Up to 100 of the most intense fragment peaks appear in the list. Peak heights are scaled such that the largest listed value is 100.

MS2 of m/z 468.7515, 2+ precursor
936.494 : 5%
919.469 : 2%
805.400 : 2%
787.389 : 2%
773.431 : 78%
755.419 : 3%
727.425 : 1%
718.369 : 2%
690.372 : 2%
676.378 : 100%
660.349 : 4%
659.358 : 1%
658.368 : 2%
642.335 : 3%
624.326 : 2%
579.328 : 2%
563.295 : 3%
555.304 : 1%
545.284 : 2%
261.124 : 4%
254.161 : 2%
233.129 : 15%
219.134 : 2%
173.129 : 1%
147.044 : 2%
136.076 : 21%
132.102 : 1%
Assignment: YPPRGFSL
Assignment confidence: 0.99
Also possible: -
Modified residues: none; Error: +2.1 ppm; Explained intensity: 95%; Backbone bonds with an ion: 5 of 7; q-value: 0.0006; Species: Homo sapiens; Residues the ladder does not order: R4-F6
Ion assignments: 132.102 y1, 219.134 y2, 579.328 y5, 676.378 y6, 773.431 y7, 261.124 b2, 718.369 b6, 805.400 b7, 658.368 y6-18, 659.358 y6-17, 755.419 y7-18, 787.389 b7-18, 233.129 a2, 690.372 a6, 936.494 prec, 254.161 internal PR, 545.284 internal PRGFS, 555.304 internal PPRGF, 642.335 internal PPRGFS, 136.076 Y immonium

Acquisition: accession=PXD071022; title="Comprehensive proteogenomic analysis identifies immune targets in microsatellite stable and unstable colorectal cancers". The sample under study is from Homo sapiens. Sample conditions: material: primary tumor tissue (colon); clinical group: gastrointestinal stromal tumor; extract: HLA class I peptides (W6/32 immunoprecipitation). Enzyme field: none; sample not digested. Spectra from Orbitrap Ascend.